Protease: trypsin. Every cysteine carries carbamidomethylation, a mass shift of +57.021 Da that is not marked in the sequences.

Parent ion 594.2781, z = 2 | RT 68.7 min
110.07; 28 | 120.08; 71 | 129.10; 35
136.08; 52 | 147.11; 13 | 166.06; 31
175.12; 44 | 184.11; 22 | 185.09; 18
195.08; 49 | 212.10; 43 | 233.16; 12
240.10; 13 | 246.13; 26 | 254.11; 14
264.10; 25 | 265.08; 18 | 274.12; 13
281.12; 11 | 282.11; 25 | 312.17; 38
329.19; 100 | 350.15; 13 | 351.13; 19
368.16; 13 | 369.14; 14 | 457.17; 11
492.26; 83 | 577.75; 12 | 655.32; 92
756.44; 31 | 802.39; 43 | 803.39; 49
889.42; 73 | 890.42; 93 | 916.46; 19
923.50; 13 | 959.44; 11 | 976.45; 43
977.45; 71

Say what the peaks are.
175.12: y1+ +R, 329.19: y3+ +PG, 492.26: y4+ +Y, 655.32: y5+ +Y, 802.39: y6+ +F, 889.42: y7+ +S, 976.45: y8+ +S, 212.10: b2+ +NP, 312.17: y3-NH3+, 195.08: b2-NH3+, 281.12: b3-H2O+, 282.11: b3-NH3+, 368.16: b4-H2O+, 369.14: b4-NH3+, 184.11: a2+, 185.09: PS internal, 120.08: imm F, 136.08: imm Y

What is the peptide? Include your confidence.
NPSSFYYPGR
Probability correct: 99%

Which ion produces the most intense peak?
The ion y3+ gives the peak at m/z 329.19; it corresponds to the last 3 residues (PGR), charge 1+.

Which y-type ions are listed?
y1, y3, y4, y5, y6, y7 and y8.

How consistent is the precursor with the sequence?
Error in ppm: +0.8 (calculated m/z 594.2776).